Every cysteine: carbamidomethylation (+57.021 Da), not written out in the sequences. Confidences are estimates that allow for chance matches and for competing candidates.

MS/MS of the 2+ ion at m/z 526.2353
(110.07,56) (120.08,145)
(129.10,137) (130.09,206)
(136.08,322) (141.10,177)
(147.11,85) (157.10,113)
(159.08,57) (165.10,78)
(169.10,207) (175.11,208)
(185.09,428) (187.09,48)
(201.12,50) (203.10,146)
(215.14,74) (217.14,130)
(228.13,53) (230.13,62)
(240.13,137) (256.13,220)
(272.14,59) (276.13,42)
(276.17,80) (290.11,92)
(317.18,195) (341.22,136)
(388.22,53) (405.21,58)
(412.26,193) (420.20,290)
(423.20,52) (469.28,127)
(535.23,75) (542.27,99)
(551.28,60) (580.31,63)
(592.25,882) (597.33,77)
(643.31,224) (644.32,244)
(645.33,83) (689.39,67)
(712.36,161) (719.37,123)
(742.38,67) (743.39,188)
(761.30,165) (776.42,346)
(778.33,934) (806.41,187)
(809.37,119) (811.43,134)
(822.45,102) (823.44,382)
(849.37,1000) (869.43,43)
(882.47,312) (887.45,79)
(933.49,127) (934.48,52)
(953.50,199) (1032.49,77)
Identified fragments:
420.20	y3
535.23	y4
592.25	y5
778.33	y6
849.37	y7
203.10	b2
272.14	y2-NH3
761.30	y6-NH3
185.09	b2-H2O
256.13	b3-H2O
175.11	a2
Suggested sequence: TTAWGDMNR (near certain)
Modifications: none; Chemical formula: C43H66N14O15S; Theoretical neutral mass: 1050.4553 Da; Intensity explained: 39%; Bonds covered: 5 of 8

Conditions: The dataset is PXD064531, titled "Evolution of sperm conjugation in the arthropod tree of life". The proteins had been digested by trypsin. Measured on Orbitrap Fusion Lumos.